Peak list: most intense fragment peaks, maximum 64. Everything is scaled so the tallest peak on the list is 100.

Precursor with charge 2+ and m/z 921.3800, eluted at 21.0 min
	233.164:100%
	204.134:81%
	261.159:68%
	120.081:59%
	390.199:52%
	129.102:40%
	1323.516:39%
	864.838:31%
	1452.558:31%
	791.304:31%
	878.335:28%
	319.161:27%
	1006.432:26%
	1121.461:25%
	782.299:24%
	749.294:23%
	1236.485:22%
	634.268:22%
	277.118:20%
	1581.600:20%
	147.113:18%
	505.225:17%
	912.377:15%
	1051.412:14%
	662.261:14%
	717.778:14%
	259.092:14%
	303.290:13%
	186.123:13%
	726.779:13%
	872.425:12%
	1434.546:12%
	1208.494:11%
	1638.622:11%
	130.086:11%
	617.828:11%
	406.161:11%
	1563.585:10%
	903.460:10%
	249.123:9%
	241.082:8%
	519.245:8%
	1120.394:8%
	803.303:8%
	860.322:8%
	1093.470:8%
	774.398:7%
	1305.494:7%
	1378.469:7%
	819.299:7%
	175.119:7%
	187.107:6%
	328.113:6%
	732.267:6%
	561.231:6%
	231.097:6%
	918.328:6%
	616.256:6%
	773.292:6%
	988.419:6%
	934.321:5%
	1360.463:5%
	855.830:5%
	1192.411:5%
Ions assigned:
147.113,y1
204.134,y2
319.161,y3
505.225,y5
634.268,y6
749.294,y7
878.335,y8
1006.432,y9
1121.461,y10
561.231,y10++
1236.485,y11
1323.516,y12
662.261,y12++
1581.600,y14
791.304,y14++
864.838,y15++
261.159,b2
390.199,b3
519.245,b4
1093.470,b9
1208.494,b10
1452.558,b12
726.779,b12++
1638.622,b14
129.102,y1-H2O
130.086,y1-NH3
186.123,y2-H2O
187.107,y2-NH3
616.256,y6-H2O
732.267,y7-NH3
860.322,y8-H2O
988.419,y9-H2O
1563.585,y14-H2O
782.299,y14-H2O++
855.830,y15-H2O++
1434.546,b12-H2O
717.778,b12-H2O++
233.164,a2
912.377,precursor-H2O++
231.097,internal EE-CO
241.082,internal EE-H2O
249.123,internal FE-CO
259.092,internal EE
277.118,internal FE
406.161,internal FEE
120.081,F immonium
Candidate peptides:
- LFEESDDKEDEDADGK (0.99)
Formula: C75H112N18O36
Calculated monoisotopic mass: 1840.7487 Da
Share of listed intensity explained: 88%
Backbone bonds with an ion: 15 of 15
Measured neutral mass: 1840.745 Da
Residues the ladder does not order: none

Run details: Organism(s): Homo sapiens. Sample conditions: strain: HEK293; material: cells; extract: total proteome; method: SILAC labelling; fraction: 05. Proteolytic enzyme: trypsin. Fragmentation | HCD.